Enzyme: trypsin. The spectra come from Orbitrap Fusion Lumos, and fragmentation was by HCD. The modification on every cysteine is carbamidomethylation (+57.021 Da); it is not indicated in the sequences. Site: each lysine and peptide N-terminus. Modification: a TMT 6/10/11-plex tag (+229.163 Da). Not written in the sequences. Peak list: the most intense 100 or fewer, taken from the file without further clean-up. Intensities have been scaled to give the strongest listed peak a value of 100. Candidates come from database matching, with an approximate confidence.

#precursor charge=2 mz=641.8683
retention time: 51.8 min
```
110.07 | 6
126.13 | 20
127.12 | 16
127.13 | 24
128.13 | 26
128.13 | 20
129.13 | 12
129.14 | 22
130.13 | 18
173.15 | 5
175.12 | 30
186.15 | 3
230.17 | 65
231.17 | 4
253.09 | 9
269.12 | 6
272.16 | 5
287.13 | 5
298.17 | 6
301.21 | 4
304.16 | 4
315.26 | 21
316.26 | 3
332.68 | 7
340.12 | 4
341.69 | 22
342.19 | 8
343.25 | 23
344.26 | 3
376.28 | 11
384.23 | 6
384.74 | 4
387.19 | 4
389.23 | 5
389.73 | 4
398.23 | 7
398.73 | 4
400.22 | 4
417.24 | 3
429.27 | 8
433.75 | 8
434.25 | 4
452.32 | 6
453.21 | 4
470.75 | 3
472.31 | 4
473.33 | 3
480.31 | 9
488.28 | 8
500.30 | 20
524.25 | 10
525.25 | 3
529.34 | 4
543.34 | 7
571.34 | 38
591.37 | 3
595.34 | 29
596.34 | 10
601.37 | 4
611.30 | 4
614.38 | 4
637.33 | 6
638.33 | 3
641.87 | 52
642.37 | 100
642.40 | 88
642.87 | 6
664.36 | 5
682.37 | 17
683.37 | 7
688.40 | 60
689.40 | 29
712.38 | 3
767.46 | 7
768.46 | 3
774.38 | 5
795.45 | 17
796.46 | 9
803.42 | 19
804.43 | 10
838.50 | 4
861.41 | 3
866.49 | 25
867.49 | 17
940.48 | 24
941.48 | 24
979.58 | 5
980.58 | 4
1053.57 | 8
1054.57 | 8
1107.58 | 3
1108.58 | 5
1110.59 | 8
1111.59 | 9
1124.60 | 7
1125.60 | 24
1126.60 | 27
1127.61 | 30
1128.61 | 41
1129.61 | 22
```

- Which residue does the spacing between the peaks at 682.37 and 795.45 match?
  The separation is 113.08, consistent with leucine or isoleucine (L/I) at residue mass 113.08.

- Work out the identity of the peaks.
  y1 175.12
y2 304.16
y3 417.24
y4 488.28
y5 601.37
y6 688.40
y7 803.42
y8 940.48
y8++ 470.75
b1 343.25
b2 480.31
b3 595.34
b4 682.37
b4++ 341.69
b5 795.45
b5++ 398.23
b6 866.49
b6++ 433.75
b7 979.58
y2-NH3 287.13
y3-NH3 400.22
b4-H2O 664.36
b4-H2O++ 332.68
b5-H2O++ 389.23
a1 315.26
a2 452.32
a5 767.46
a6 838.50
parent++ 641.87
internal HD 253.09
internal SLA 272.16
internal HDS 340.12
internal DSLA 387.19
internal HDSL 453.21
immonium H 110.07
cleaved tag 230.17
reporter ion 126.13
reporter ion 127.12
reporter ion 127.13
reporter ion 128.13
reporter ion 128.13
reporter ion 129.13
reporter ion 129.14
reporter ion 130.13
cleaved tag M+1 231.17
a1 M+1 316.26
b4++ M+1 342.19
b1 M+1 344.26
b5-H2O++ M+1 389.73
b5++ M+1 398.73
b6++ M+1 434.25
b3 M+1 596.34
b4 M+1 683.37
y6 M+1 689.40
a5 M+1 768.46
b5 M+1 796.46
y7 M+1 804.43
b6 M+1 867.49
y8 M+1 941.48
b7 M+1 980.58

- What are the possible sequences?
  LHDSLAIER
Match confidence: very high

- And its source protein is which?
  Signal peptidase complex subunit 2 (SPCS2, Q15005, Homo sapiens), residues 215 to 223.

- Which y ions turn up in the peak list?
  y1, y2, y3, y4, y5, y6, y7 and y8.

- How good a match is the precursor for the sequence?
  The error is -1.8 ppm relative to the theoretical m/z of 641.8695.

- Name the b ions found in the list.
  b1, b2, b3, b4, b5, b6 and b7.